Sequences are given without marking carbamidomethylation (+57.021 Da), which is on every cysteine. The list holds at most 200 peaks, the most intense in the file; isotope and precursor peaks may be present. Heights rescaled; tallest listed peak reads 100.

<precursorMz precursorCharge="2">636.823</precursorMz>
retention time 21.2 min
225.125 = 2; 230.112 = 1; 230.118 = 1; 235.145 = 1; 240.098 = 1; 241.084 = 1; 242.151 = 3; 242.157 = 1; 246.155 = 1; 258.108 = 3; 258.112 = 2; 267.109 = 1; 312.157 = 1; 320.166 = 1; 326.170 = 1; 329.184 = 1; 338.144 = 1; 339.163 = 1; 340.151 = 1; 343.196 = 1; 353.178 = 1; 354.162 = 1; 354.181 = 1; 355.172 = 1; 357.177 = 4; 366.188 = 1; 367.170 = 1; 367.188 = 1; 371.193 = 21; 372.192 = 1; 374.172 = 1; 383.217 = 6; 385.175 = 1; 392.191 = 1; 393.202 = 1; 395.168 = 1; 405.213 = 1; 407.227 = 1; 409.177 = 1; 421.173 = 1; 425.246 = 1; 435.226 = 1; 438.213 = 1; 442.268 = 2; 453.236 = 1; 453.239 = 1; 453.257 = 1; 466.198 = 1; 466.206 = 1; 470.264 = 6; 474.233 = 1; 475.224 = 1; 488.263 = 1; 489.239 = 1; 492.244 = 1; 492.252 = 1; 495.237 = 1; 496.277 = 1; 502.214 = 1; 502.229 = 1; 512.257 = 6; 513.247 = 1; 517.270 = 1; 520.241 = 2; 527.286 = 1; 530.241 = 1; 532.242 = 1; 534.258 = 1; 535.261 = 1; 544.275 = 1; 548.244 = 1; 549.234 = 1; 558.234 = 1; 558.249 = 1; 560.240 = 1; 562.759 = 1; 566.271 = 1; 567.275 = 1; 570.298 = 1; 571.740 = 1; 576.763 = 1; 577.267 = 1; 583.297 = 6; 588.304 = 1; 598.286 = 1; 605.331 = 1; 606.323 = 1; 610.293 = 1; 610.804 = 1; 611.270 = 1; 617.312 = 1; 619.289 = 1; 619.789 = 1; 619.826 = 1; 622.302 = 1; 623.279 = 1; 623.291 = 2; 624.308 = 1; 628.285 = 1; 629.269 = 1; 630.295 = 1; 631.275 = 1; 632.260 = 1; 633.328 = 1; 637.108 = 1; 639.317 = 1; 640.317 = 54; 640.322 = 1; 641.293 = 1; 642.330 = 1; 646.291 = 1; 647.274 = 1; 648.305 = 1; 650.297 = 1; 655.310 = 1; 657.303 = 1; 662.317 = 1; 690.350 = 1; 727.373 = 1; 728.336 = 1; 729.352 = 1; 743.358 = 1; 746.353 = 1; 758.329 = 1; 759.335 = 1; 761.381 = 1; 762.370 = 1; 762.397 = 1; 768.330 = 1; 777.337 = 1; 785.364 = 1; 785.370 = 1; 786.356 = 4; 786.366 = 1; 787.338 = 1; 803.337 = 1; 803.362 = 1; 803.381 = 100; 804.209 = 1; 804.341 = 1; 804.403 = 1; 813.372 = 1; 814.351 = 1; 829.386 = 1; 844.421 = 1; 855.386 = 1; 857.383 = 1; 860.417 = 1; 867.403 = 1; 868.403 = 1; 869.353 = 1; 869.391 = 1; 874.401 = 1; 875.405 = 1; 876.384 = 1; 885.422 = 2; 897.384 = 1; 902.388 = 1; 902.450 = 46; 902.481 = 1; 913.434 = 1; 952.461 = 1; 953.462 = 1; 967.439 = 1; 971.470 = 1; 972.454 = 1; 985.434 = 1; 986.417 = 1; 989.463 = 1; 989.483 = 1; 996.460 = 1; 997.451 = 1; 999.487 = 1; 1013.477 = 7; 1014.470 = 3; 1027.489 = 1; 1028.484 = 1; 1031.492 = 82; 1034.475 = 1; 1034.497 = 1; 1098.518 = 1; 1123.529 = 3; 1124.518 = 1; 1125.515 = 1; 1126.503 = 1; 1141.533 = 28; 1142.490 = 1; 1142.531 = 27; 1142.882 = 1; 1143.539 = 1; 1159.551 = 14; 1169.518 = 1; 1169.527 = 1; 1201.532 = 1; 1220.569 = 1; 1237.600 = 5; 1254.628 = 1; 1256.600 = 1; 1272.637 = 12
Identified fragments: y2 246.155 | y3 383.217 | y4 512.257 | y5 583.297 | y6 640.317 | y7 803.381 | y8 902.450 | y9 1031.492 | y10 1159.551 | b2 242.151 | b3 371.193 | b4 470.264 | b5 633.328 | b6 690.350 | b7 761.381 | b9 1027.489 | b10 1098.518 | y3-NH3 366.188 | y4-NH3 495.237 | y5-NH3 566.271 | y6-H2O 622.302 | y6-NH3 623.291 | y7-H2O 785.370 | y7-NH3 786.356 | y8-NH3 885.422 | y9-H2O 1013.477 | y10-H2O 1141.533 | b2-NH3 225.125 | b3-NH3 354.162 | b4-NH3 453.236 | a3 343.196 | a4 442.268 | a5 605.331 | a9 999.487 | precursor 1272.637 | internal QE-CO 230.112 | internal QE-H2O 240.098 | internal QE 258.108 | internal EH 267.109 | internal AEH 338.144 | internal QEV 357.177 | internal GAEH 395.168 | internal YGAE 421.173 | internal QEVY 520.241 | y5-NH3 M+1 567.275 | y7-H2O M+1 786.366 | b9 M+1 1028.484 | y10-H2O M+1 1142.531 | y10-H2O M+2 1143.539
Top hit: IQEVYGAEHAR
Posterior probability: 99%
Alternatives: none found
Modified residues: none; Elemental formula: C55H85N17O18; Monoisotopic mass: 1271.6258 Da; Intensity explained: 86%; Cleavages seen: 10 of 10; Measured neutral mass: 1271.631 Da

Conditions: Derived from Chryseobacterium nematophagum. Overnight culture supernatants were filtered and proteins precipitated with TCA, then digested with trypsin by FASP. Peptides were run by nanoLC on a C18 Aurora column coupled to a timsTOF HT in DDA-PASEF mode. Conditions of this sample: material: culture supernatant (secreted proteins); time: overnight culture; extract: TCA precipitation. Cleavage enzyme: trypsin. The spectra were recorded on timsTOF HT.